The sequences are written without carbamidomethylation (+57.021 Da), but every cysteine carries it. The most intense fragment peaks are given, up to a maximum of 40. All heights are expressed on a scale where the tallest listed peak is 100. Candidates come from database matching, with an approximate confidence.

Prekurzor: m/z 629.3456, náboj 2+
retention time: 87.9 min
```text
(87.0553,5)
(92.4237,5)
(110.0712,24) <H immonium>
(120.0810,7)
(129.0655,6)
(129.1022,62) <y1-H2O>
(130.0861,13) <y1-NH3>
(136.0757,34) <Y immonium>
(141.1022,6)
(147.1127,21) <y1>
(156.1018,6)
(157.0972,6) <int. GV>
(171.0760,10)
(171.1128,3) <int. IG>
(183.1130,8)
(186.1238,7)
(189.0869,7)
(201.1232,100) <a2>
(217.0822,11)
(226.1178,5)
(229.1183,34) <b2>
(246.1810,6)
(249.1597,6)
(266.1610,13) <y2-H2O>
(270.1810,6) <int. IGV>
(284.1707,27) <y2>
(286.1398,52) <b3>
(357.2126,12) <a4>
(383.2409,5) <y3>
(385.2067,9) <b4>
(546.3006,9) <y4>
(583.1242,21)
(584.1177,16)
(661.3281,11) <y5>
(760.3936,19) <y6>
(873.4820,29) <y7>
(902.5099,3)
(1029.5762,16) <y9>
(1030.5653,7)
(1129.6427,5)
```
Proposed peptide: DIGVLVDYVHK (prob. 0.99)
Molecular formula: C58H92N14O17
Calculated mass: 1256.6765 Da
Mass error: +0.1 ppm
Protein: Bifunctional DNA-directed RNA polymerase subunit beta-beta' (rpoBC, O25806)

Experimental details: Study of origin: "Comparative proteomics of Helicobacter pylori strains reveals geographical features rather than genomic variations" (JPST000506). The sample: organism: Helicobacter pylori. Protease used: trypsin.